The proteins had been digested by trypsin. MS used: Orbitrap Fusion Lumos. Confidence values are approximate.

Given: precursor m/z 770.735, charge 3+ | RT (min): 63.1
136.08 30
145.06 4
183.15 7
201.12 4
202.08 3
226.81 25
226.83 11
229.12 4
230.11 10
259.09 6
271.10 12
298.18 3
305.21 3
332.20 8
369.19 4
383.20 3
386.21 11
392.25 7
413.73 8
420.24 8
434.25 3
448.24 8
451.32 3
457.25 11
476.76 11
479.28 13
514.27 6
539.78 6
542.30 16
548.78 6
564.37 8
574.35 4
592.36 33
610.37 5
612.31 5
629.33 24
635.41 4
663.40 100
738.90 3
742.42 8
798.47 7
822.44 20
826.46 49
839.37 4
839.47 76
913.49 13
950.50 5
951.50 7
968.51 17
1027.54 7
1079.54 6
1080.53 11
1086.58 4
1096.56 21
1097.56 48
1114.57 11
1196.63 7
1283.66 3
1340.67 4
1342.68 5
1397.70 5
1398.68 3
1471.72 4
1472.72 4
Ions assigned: 663.40 b4 | 839.47 y8 | 826.46 b5 | 1097.56 y10 | 592.36 b3 | 136.08 immonium Y | 629.33 y6 | 1096.56 b9-H2O | 822.44 y8-NH3 | 968.51 y9 | 542.30 y5 | 913.49 b6 | 479.28 b2 | 1080.53 y10-NH3 | 1114.57 b9 | 386.21 y3 | 230.11 y2 | 564.37 a3 | 742.42 y7 | 420.24 y8^2 | 1196.63 y11 | 798.47 a5 | 1027.54 b8 | 951.50 y9-NH3 | 392.25 b1 | 259.09 internal-EE | 1079.54 y10-H2O | 1342.68 b11 | 612.31 y6-NH3 | 950.50 y9-H2O | 610.37 internal-PLSGVR | 1397.70 y14 | 1340.67 y13 | 369.19 y3-NH3 | 1086.58 a9 | 574.35 b3-H2O | 229.12 internal-VE | 145.06 internal-SG | 201.12 internal-SL | 1472.72 b12+i | 635.41 a4 | 1471.72 b12 | 1283.66 y12 | 305.21 whole tag | 298.18 internal-PLS | 202.08 internal-SGG
Plausible peptides: {"(+304.21)-SSLAYSGGSVEEPLSGVRPN": 0.99}
Elemental formula: C93[13C]7H161N25[15N]2O35
Calculated monoisotopic mass: 2309.1824 Da
Share of listed intensity explained: 83%
Backbone bonds with an ion: 17 of 19
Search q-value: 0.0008